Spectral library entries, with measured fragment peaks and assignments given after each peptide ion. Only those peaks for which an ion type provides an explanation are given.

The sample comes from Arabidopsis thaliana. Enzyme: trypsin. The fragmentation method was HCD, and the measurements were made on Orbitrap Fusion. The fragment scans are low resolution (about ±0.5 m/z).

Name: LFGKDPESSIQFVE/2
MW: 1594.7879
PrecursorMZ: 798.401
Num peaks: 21
233.21 751 a2
247.15 999 y2
261.16 403 b2
394.45 349 y3
504.30 239 y4-H2O
522.40 262 y4
537.99 364 b10++
561.44 534 b5
630.48 255 a6
641.35 180 b6-NH3
787.56 348 b7
789.53 311 precursor-H2O++
874.58 299 b8
961.63 828 b9
962.67 341 b9 iso1
1056.66 257 b10-H2O
1074.78 748 b10
1075.88 456 b10 iso1
1202.77 726 b11
1203.81 586 b11 iso1
1349.85 180 b12
Chance of being right: 0.99